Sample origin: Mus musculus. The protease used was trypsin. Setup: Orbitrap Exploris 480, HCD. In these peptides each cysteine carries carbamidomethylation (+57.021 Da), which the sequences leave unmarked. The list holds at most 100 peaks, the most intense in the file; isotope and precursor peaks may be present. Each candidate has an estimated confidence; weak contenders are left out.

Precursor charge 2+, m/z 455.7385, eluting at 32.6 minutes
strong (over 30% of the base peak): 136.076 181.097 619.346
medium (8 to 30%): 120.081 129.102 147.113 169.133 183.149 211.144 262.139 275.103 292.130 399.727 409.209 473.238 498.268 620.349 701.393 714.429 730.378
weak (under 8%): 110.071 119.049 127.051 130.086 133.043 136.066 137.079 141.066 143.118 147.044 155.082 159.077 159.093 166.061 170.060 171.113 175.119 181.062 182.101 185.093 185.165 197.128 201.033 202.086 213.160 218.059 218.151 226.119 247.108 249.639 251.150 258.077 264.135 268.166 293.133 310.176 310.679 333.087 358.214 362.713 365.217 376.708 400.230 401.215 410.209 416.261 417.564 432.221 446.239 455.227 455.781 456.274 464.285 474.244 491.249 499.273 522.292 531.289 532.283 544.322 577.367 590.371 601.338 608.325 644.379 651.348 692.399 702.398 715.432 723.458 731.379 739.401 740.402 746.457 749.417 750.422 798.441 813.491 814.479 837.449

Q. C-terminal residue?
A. K = lysine.

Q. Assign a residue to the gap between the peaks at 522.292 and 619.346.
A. Subtraction gives 97.054, which matches the residue mass of proline (P) (97.053).

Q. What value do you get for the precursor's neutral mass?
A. A neutral mass of 909.462 Da follows from (m/z − 1.00728) × 2.

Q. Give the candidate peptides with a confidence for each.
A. YQPLFDK (99%)

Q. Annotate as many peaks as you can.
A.
147.113 y1
262.139 y2
409.209 y3
522.292 y4
619.346 y5
310.176 y5^2
292.130 b2
129.102 y1-18
130.086 y1-17
601.338 y5-18
730.378 y6-17
275.103 b2-17
264.135 a2
183.149 internal-PL-28
211.144 internal-PL
226.119 internal-QP
358.214 internal-PLF
473.238 internal-PLFD
120.081 F immonium
136.076 Y immonium
137.079 Y immonium iso1
293.133 b2 iso1
310.679 y5^2 iso1
410.209 y3 iso1
474.244 internal-PLFD iso1
620.349 y5 iso1
731.379 y6-17 iso1

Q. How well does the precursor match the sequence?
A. Using the theoretical m/z of 455.7371, one obtains an error of +3.1 ppm.

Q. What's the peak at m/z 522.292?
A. The signal at m/z 522.292 is annotated y4: the last 4 residues (LFDK), charge 1+.

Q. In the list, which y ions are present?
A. y1, y2, y3, y4 and y5.